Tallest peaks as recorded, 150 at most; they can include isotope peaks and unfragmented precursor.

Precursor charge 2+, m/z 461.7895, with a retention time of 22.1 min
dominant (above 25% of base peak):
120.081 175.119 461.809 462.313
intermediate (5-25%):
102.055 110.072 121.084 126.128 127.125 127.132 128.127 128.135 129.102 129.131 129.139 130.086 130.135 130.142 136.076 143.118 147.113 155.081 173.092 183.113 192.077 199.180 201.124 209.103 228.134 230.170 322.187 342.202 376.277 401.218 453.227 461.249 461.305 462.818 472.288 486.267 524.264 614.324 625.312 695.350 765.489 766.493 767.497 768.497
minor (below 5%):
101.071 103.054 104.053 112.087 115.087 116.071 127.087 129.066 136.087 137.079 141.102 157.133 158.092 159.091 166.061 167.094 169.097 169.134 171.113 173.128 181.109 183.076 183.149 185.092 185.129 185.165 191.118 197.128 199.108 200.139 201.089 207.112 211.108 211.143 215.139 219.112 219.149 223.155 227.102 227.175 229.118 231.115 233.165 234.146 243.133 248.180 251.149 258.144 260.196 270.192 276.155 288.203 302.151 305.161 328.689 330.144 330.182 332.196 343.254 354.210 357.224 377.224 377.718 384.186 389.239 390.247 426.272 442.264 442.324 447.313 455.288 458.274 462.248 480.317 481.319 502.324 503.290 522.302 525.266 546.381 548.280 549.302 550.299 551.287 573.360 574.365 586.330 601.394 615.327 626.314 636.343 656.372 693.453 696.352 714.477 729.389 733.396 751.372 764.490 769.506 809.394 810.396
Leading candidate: HALVEIIK
Confidence: 0.98
Molecular formula: C43H75N11O11 | Mass error: -0.3 ppm | Intensity explained: 15% | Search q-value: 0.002 | Protein: DNA repair protein RAD50 (RAD50, Q92878) | Protein positions: 1247-1254 | Protein's organism: Homo sapiens | Neutral mass: 921.564 Da
Identified fragments: 147.11 -> y1; 260.20 -> y2; 502.32 -> y4; 601.39 -> y5; 714.48 -> y6; 209.10 -> b2; 322.19 -> b3; 550.30 -> b5; 332.20 -> b6++; 129.10 -> y1-H2O; 130.09 -> y1-NH3; 767.50 -> y7-H2O; 181.11 -> a2; 522.30 -> a5; 102.06 -> immonium E; 110.07 -> immonium H; 768.50 -> y7-H2O isotope; 769.51 -> y7-H2O 2nd isotope

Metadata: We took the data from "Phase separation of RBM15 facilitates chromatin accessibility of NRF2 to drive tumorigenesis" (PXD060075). Sample species: Homo sapiens. Recorded for this sample: extract: immunoprecipitate, in-gel digest. The digesting enzyme was trypsin. Acquired on Q Exactive with HCD.